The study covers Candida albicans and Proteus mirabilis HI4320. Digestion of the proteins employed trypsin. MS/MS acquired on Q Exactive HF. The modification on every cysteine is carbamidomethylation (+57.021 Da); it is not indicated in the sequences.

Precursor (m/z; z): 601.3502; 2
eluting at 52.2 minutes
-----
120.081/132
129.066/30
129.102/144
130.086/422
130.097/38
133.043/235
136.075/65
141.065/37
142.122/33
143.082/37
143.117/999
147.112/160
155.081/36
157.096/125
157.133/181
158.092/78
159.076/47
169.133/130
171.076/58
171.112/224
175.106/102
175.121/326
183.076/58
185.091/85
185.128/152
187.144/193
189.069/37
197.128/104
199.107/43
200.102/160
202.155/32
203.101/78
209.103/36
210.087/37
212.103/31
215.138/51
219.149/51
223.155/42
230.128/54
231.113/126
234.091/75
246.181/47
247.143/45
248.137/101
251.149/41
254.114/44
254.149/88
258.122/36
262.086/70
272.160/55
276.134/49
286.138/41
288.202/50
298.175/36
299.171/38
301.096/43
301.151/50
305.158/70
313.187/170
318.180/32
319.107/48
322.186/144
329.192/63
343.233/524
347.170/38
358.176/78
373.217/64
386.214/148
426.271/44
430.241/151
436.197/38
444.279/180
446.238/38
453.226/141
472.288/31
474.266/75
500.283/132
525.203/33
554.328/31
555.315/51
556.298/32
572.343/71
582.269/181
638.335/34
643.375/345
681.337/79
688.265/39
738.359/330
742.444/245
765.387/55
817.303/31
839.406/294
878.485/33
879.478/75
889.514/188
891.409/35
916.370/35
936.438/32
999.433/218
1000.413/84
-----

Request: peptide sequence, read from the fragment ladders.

Precursor m/z 601.3502, charge 2+, neutral mass 1200.686 Da.

From the C-terminus, the y series, with water plus one proton (19.018) as its origin:
y1 147.112: +128.094 = K
y2 246.181: +99.069 = V
y3 343.233: +97.052 = P
y4 444.279: +101.046 = T
y5 572.343: +128.064 = Q
y6 643.375: +71.032 = A
y7 742.444: +99.069 = V
y8 889.514: +147.070 = F
Step from the last y ion to MH+: 312.18 = unidentified residues

Starting from a proton (1.007), the b series reads from the N-terminus:
b2 185.128: +184.121 = a gap that fits A + L/I (order open)
b3 313.187: +128.059 = Q

What the steps support is <184.121>QFVAQTPVK; they leave the rest open.

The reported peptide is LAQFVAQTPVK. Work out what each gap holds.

184.121 Da is LA, whose residues add up to 184.121.
Peptide mass: 1200.687 Da (calculated).

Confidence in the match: 99%
Fragment annotation:
mz,ion
147.112,y1+
246.181,y2+
343.233,y3+
444.279,y4+
572.343,y5+
643.375,y6+
742.444,y7+
889.514,y8+
185.128,b2+
313.187,b3+
129.102,y1-H2O+
130.086,y1-NH3+
426.271,y4-H2O+
554.328,y5-H2O+
555.315,y5-NH3+
500.283,y9-H2O++
157.133,a2+
298.175,int TPV
299.171,int VAQ
301.151,int AQT
318.180,int FVA
347.170,int AQF
446.238,int AQFV
120.081,immonium F
Likely interfering peptide: TTCTGVEMFR (2+), giving b2+ 203.101, y2+ 322.186, y3+ 453.226, y4+ 582.269, y5+ 681.337, y6+ 738.359, y7+ 839.406, y8+ 999.433